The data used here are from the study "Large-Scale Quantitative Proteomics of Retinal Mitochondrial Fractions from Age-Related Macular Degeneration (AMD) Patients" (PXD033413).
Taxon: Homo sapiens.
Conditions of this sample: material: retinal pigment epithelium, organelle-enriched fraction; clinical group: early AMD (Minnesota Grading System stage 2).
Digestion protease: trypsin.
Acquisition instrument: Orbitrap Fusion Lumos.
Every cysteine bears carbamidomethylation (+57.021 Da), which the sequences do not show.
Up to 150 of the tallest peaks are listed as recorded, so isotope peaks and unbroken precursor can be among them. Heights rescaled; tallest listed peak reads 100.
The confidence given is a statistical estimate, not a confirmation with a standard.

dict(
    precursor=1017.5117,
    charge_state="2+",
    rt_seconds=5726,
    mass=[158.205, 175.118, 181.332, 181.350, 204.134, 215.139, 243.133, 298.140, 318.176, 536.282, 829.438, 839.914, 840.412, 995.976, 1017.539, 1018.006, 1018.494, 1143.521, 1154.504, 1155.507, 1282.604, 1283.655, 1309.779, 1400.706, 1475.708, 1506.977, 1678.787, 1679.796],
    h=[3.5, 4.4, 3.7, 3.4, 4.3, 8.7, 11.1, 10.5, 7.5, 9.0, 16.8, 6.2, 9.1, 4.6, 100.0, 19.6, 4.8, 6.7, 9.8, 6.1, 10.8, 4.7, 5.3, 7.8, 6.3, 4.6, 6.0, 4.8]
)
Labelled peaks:
204.13	y2
318.18	y3
536.28	y5
1154.50	y11
1282.60	y12
839.91	y16(2+)
243.13	b2
215.14	a2
298.14	PEA internal
840.41	y16(2+)+i
1155.51	y11+i
Best match: EILPEAVKDTGDMVFANGK
P(correct): 0.90
Monoisotopic mass: 2033.0139 Da | Error: -2.5 ppm | Share of listed intensity explained: 31% | Backbone bonds with an ion: 7 of 18 | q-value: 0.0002 | Protein: Myelin regulatory factor (MYRF, Q9Y2G1) | Location: 643-661 | Protein's organism: Homo sapiens | Residues the ladder does not order: E1-I2, P4-V7, D9-V14, F15-A16, G18-K19